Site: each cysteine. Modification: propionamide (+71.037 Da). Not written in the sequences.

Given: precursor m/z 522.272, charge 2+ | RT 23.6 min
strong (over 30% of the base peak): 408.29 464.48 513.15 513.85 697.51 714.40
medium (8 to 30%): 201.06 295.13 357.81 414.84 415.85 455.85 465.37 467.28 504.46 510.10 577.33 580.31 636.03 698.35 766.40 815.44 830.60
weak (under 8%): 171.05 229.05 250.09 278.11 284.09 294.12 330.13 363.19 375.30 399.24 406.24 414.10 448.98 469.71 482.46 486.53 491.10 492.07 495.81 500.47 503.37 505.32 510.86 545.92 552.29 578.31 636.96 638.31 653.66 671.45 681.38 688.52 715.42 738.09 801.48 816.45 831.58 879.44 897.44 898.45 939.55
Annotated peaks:
513.15,p-H2O++
408.29,y7++
464.48,y4 or y8++
714.40,y6
815.44,y7
577.33,y5
357.81,y6++
201.06,a2
580.31,b5
455.85,y8-H2O++
467.28,b4
816.45,y7 13C
715.42,y6 13C
681.38,b6
879.44,b8-H2O
897.44,b8
229.05,b2
363.19,y3
578.31,y5 13C
330.13,b3
552.29,a5
898.45,b8 13C
Putative peptide: DLTHITSEK [99%]
PTMs: none; Theoretical neutral mass: 1042.5295 Da; Backbone bonds with an ion: 6 of 8; Observed mass: 1042.529 Da; Order taken from the database: D1-L2, S7-E8

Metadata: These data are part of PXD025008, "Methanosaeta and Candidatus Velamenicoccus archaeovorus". Experimental condition: run type: fraction series; organism: Methanosaeta and Candidatus Velamenicoccus archaeovorus (enrichment culture); material: cells; medium: methanogenic medium with limonene as carbon source; extract: 10 000 S pellet (10kS cells); fraction: gel slice 04. Peptides were produced with trypsin as the protease. Fragmentation by CID; spectra measured on LTQ Orbitrap Velos. Fragment m/z values are accurate only to about 0.5.